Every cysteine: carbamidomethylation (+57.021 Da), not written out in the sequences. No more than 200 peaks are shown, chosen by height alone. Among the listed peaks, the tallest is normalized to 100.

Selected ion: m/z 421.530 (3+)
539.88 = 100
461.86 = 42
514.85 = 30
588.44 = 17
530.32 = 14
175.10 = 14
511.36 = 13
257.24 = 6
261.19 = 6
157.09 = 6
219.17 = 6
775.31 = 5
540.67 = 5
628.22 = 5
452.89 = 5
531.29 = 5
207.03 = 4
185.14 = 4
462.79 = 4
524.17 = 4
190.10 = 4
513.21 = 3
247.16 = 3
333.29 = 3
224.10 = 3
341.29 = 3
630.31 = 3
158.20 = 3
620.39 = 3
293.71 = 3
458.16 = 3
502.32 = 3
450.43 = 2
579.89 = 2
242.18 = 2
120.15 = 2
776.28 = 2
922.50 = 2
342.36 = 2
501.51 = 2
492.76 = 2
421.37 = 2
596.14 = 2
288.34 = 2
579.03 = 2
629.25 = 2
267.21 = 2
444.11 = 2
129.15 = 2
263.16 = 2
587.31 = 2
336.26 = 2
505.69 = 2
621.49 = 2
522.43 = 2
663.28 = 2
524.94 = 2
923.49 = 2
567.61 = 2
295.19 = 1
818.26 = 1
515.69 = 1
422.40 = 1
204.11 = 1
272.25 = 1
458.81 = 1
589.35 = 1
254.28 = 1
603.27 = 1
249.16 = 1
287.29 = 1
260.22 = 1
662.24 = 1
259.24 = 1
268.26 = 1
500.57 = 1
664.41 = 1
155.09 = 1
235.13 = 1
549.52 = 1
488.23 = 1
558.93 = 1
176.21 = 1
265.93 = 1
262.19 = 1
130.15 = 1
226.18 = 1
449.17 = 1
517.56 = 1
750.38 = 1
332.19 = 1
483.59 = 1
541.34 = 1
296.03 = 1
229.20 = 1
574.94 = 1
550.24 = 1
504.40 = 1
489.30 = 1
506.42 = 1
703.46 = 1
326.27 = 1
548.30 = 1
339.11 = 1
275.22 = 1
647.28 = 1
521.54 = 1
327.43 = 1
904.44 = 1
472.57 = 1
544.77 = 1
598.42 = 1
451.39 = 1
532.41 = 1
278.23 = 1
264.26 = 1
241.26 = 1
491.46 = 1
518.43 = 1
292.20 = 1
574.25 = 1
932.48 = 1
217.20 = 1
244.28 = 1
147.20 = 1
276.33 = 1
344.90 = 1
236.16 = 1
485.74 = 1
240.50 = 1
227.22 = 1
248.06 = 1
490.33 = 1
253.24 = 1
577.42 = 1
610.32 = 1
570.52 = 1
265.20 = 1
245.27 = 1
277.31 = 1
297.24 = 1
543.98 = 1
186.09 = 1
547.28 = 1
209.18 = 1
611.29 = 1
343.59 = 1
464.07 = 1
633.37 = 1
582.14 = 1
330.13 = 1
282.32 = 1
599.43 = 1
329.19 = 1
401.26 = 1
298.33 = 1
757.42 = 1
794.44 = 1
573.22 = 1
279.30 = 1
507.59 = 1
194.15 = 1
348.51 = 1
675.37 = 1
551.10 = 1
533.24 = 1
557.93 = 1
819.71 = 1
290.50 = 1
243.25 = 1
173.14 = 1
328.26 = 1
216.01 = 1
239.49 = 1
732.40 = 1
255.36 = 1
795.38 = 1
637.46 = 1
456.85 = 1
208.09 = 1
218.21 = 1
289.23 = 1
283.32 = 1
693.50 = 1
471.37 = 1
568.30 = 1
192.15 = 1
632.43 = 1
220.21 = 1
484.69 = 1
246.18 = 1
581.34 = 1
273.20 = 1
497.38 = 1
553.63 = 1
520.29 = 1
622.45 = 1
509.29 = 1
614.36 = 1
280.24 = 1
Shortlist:
* SPGVFFDHDGGK (prob. 99%)
Modifications: none
Calculated monoisotopic mass: 1261.5728 Da
Observed mass: 1261.568 Da
Matched peaks: y10++ (539.88); y8++ (461.86); y11++ (588.44); b10++ (530.32); y9++ (511.36); y5++ (257.24); y3+ (261.19); a2+ (157.09); y7+ (775.31); y6+ (628.22); b2+ (185.14); y5+ (513.21); b3-H2O+ (224.10); b3+ (242.18); imm(F) (120.15); y7+ iso1 (776.28); y8+ (922.50); y6+ iso1 (629.25); y8+ iso1 (923.49)

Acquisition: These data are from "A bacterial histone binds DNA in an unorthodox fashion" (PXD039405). Sample conditions: organism: Bdellovibrio bacteriovorus; material: cells; extract: sucrose gradient top fraction (soluble cytosolic proteins); method: LTQ Orbitrap Velos, CID, 120 min stepped gradient. Proteolysis was carried out with trypsin. The spectra were recorded with CID fragmentation. Low-resolution MS/MS; allow 0.5 m/z on fragment masses.